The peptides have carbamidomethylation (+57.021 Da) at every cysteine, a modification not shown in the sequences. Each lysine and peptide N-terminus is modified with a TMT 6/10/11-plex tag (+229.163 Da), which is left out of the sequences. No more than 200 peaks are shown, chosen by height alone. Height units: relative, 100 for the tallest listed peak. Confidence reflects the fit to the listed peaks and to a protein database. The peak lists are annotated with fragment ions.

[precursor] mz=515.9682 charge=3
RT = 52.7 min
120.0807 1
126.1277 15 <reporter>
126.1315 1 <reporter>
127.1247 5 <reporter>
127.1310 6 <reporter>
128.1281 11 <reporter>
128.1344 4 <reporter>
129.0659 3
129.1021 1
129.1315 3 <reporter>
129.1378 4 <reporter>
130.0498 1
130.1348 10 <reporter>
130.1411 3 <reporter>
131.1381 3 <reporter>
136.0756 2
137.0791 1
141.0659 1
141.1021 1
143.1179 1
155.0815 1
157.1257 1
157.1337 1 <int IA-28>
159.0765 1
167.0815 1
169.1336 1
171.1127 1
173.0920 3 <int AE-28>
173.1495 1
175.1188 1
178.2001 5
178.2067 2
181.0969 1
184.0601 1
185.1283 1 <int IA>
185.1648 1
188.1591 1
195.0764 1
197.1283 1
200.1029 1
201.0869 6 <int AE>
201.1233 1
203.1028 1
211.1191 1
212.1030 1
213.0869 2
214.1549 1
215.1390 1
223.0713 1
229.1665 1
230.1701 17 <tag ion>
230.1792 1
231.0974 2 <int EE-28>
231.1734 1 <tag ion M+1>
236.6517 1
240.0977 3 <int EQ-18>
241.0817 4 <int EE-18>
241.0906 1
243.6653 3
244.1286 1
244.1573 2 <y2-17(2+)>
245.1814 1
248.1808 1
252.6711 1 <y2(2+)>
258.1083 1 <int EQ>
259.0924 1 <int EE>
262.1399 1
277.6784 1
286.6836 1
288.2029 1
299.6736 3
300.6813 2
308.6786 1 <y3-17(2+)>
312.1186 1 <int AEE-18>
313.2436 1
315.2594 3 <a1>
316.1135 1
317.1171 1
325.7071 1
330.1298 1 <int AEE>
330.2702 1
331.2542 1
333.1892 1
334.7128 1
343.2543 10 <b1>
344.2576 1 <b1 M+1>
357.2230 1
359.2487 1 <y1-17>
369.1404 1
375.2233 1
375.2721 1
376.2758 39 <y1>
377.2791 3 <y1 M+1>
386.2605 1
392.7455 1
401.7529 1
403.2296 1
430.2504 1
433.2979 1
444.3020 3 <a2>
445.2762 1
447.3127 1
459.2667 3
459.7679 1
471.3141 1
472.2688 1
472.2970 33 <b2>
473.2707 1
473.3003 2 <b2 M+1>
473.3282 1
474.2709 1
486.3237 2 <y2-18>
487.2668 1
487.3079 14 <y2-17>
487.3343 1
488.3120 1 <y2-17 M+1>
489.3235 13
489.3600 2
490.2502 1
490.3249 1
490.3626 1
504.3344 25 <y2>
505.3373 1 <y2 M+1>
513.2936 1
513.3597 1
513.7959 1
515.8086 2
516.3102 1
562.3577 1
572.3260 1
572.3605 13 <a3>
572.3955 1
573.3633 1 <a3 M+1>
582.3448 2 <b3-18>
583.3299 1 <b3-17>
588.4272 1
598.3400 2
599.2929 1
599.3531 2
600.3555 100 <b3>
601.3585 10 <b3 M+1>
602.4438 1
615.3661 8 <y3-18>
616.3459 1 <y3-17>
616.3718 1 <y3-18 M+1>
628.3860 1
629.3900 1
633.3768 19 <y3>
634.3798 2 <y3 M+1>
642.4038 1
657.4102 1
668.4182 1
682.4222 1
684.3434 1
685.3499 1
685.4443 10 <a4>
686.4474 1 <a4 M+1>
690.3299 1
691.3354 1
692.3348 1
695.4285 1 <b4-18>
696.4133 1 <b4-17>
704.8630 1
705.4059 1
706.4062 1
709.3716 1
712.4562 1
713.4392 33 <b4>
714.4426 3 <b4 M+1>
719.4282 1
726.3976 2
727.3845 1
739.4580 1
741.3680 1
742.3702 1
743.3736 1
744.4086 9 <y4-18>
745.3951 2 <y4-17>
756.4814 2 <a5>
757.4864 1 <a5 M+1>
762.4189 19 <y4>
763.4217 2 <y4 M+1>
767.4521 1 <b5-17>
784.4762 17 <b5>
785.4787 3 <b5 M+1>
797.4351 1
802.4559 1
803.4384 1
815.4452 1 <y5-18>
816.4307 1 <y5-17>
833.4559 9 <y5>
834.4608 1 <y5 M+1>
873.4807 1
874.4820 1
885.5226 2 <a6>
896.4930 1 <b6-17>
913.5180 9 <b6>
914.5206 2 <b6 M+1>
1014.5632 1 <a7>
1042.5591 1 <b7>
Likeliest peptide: LEQIAEEQK (confident)
Chemical formula: C62[13C]8H118N14[15N]2O22 | Calculated monoisotopic mass: 1544.8816 Da | Mass error: +0.8 ppm | Share of listed intensity explained: 82% | Protein match: RNA-binding protein Raly (Raly, Q64012) | Location: 208-216 | Taxon: Mus musculus

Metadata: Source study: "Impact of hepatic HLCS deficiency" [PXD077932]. The sample originates from Mus musculus. The proteins underwent trypsin digestion. Run on Orbitrap Fusion Lumos, fragmented with HCD.